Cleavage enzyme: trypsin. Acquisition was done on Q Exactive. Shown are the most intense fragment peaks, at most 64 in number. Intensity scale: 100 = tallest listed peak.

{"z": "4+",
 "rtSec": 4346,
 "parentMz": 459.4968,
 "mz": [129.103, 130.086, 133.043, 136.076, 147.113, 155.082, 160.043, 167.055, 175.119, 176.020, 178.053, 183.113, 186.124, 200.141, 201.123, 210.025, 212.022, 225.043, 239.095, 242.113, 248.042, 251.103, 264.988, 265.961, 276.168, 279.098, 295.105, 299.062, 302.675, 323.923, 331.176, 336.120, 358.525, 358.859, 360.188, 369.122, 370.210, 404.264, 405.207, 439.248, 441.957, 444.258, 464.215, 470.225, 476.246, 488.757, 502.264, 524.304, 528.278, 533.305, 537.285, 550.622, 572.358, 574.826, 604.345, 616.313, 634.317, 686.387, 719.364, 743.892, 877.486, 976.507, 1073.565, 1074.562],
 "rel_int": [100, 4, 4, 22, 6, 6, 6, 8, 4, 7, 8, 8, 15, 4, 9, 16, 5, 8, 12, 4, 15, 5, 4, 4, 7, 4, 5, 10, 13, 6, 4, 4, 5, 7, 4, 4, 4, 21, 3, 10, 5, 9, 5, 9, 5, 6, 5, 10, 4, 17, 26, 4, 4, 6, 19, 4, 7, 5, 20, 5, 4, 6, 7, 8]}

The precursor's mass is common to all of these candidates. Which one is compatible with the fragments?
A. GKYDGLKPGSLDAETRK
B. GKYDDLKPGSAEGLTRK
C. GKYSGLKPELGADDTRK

(A)

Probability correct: 99%
Peak labels: y1-H2O = 129.10, y1-NH3 = 130.09, Y immonium = 136.08, y1 = 147.11, b2 = 186.12, internal-PGS = 242.11, y5++ = 302.68, b3-H2O = 331.18, internal-YDG = 336.12, y10+++ = 358.53, y10+++ isotope = 358.86, y6++ = 360.19, internal-KPGS = 370.21, y3 = 404.26, b4 = 464.22, internal-PGSLD = 470.23, y9++ = 488.76, b10++ = 502.26, y10-H2O++ = 528.28, y4 = 533.31, y10++ = 537.29, y15+++ = 550.62, y5 = 604.35, b12++ = 616.31, b6 = 634.32, y13++ = 686.39, y6 = 719.36, y14++ = 743.89, y9 = 976.51, y10 = 1073.57, y10 isotope = 1074.56